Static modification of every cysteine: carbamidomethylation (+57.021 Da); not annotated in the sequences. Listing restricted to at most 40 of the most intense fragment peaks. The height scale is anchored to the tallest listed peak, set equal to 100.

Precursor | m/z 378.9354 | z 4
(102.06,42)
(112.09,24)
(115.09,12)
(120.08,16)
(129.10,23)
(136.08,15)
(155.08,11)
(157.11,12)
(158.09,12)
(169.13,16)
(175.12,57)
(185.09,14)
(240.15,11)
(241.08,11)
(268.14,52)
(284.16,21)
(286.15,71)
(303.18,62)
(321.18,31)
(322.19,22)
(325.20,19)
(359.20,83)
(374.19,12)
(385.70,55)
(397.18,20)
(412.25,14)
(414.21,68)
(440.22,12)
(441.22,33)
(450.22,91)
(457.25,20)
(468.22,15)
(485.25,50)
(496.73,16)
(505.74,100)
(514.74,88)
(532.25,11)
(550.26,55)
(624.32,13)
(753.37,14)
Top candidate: REQAEEERYFR - very high, 99%
Theoretical neutral mass: 1511.7117 Da
Error: +0.5 ppm
Matched intensity: 74%
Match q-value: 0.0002
Measured neutral mass: 1511.712 Da
Matched peaks:
(102.06,42) = imm E
(112.09,24) = imm R-NH3
(115.09,12) = n/a
(120.08,16) = imm F
(129.10,23) = n/a
(136.08,15) = imm Y
(155.08,11) = n/a
(157.11,12) = y1-H2O
(158.09,12) = y1-NH3
(169.13,16) = n/a
(175.12,57) = y1
(185.09,14) = n/a
(240.15,11) = n/a
(241.08,11) = n/a
(268.14,52) = b2-H2O
(284.16,21) = n/a
(286.15,71) = b2
(303.18,62) = n/a
(321.18,31) = y4++
(322.19,22) = y2
(325.20,19) = n/a
(359.20,83) = n/a
(374.19,12) = n/a
(385.70,55) = y5++
(397.18,20) = b3-NH3
(412.25,14) = n/a
(414.21,68) = b3
(440.22,12) = n/a
(441.22,33) = y6-H2O++
(450.22,91) = y6++
(457.25,20) = a4
(468.22,15) = b4-NH3
(485.25,50) = b4
(496.73,16) = n/a
(505.74,100) = b8-H2O++
(514.74,88) = b8++
(532.25,11) = n/a
(550.26,55) = y8++
(624.32,13) = y4-NH3
(753.37,14) = y5-NH3

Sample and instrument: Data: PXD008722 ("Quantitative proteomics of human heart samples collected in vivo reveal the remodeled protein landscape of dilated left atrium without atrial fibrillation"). Biological source: Homo sapiens. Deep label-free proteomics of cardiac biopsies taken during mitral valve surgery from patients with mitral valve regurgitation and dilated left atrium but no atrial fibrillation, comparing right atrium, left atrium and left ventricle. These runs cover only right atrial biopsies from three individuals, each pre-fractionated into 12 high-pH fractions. Protein digestion was performed with trypsin. Acquired on Q Exactive with HCD.